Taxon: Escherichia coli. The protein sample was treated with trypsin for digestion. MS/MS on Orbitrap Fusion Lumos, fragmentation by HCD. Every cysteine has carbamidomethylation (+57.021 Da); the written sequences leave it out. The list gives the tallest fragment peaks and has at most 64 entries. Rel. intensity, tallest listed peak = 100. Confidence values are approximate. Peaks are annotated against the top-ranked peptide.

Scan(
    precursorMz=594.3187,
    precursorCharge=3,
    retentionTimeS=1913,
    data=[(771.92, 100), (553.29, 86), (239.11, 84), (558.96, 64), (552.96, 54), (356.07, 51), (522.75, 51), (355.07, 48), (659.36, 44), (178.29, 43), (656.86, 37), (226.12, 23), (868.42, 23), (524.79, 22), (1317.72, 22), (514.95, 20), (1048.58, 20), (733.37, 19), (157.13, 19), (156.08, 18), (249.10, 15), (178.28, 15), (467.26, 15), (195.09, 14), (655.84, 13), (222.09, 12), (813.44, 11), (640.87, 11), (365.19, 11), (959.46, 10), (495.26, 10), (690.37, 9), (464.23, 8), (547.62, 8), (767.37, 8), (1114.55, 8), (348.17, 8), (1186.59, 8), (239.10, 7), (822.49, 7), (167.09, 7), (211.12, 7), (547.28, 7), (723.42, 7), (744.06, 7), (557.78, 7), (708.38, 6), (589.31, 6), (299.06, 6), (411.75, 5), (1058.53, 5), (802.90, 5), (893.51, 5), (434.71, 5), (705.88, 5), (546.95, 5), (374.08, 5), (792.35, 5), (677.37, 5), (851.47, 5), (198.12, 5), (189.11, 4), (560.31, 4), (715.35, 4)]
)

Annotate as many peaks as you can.
156.08,y1
467.26,y4
723.42,y6
822.49,y7
411.75,y7(2+)
1048.58,y9
524.79,y9(2+)
560.31,y10(2+)
1317.72,y12
659.36,y12(2+)
771.92,y14(2+)
514.95,y14(3+)
239.11,b2
464.23,b4
733.37,b7
959.46,b9
1058.53,b10
1186.59,b11
813.44,b15(2+)
715.35,b7-18
211.12,a2
495.26,internal PQPTA

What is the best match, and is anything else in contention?
THPQPTAPEVQKPTLH
Confidence: 99%